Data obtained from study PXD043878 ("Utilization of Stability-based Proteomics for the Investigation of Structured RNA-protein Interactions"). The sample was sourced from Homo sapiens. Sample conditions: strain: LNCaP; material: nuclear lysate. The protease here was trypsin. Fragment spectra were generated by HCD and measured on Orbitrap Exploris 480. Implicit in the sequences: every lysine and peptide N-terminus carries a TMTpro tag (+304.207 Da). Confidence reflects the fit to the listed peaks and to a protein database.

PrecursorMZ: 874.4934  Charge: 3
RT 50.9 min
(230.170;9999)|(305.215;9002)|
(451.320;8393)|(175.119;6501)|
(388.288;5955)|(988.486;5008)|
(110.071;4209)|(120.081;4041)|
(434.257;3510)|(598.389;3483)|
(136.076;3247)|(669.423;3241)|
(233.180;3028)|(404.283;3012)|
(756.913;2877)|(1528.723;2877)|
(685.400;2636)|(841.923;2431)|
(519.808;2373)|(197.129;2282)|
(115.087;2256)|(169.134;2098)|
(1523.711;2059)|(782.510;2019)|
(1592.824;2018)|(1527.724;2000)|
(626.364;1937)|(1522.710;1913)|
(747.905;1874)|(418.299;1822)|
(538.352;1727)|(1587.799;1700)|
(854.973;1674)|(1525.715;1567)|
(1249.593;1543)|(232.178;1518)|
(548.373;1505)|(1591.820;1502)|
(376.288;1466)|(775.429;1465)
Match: EGKDVNSSSPVMLAFK
Estimated confidence: very high
Modifications: only the fixed ones; Precursor error: -5.0 ppm; Share of listed intensity explained: 36%; Protein match: Translin-associated protein X (TSNAX, Q99598); Position in protein: 25-40; Organism: Homo sapiens; Measured neutral mass: 2620.458 Da
Ion assignments: 451.320: y1+; 598.389: y2+; 669.423: y3+; 782.510: y4+; 434.257: b1+; 519.808: b4++; 626.364: b6++; 756.913: b9++; 854.973: b11++; 747.905: b9-H2O++; 120.081: F immonium; 305.215: tag ion